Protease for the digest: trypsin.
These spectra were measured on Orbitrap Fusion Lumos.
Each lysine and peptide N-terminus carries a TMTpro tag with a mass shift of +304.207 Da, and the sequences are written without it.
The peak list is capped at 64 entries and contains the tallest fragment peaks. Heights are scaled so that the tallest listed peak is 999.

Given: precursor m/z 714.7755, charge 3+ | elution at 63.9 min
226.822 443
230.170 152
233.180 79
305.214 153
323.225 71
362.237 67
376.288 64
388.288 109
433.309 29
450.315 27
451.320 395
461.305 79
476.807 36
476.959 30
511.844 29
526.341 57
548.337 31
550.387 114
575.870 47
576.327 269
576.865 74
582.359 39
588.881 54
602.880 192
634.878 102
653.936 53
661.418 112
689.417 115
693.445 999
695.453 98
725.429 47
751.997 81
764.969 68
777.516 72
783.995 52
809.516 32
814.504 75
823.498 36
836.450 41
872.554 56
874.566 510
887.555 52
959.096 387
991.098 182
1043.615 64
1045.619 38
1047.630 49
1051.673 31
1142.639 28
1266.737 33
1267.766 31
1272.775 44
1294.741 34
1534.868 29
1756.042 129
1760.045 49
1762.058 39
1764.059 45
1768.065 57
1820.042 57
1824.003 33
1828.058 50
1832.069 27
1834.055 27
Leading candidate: GVDIM[Oxidation]KPGGLVK
Match probability: 0.99
Formula: C78[13C]21H171N17[15N]6O25S
Calculated mass: 2141.3064 Da
Mass error: -0.8 ppm
Explained intensity: 49%
Observed mass: 2141.305 Da
Peak identities: tag ion 305.214, b1 362.237, a2 433.309, y1 451.320, b2 461.305, a3 548.337, y2 550.387, b3 576.327, b6++ 634.878, y7++ 653.936, a4 661.418, b4 689.417, precursor-CH4SO+++ 693.445, y9-CH4SO++ 751.997, y5 777.516, y9++ 783.995, b5 836.450, y6 874.566, y11-NH3 1764.059